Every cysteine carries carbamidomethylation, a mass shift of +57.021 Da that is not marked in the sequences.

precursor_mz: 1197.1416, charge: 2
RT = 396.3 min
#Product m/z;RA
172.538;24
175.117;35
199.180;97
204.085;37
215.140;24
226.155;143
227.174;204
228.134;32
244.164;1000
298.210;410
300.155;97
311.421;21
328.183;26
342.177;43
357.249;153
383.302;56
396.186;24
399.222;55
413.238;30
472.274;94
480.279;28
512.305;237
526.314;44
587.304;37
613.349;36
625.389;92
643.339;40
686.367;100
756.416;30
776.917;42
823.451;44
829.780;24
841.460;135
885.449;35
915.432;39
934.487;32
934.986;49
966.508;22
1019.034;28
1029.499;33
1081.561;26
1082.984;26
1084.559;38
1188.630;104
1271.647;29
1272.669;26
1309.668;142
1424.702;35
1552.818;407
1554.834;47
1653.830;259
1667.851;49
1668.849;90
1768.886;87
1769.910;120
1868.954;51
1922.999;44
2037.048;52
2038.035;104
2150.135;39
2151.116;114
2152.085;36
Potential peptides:
#1 ILAIDVTDPLADKINDVDDIPK - 99%
Mods: none; Molecular formula: C106H177N25O37; Calculated mass: 2392.2737 Da; Matched intensity: 70%; Backbone bonds with an ion: 13 of 21; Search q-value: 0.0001
Identified fragments:
* 199.180 = a2
* 226.155 = y2-H2O
* 227.174 = b2
* 228.134 = int IN
* 244.164 = y2
* 298.210 = b3
* 300.155 = int AID
* 328.183 = int IDV
* 357.249 = y3
* 399.222 = int AIDV
* 413.238 = int LAID
* 472.274 = y4
* 526.314 = b5
* 587.304 = y5
* 625.389 = b6
* 686.367 = y6
* 776.917 = y14 2+
* 823.451 = b8-H2O
* 841.460 = b8
* 915.432 = y8
* 934.487 = y17 2+
* 934.986 = y17 2+ isotope
* 1019.034 = b19 2+
* 1188.630 = parent-NH3 2+
* 1271.647 = y11
* 1552.818 = y14
* 1667.851 = y15
* 1668.849 = y15 isotope
* 1768.886 = y16
* 2037.048 = b19
* 2038.035 = b19 isotope
* 2150.135 = b20

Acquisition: The sample comes from Trichoplax sp. H2. Digestion enzyme: trypsin. Tandem mass spectra were obtained on Q Exactive by means of HCD fragmentation.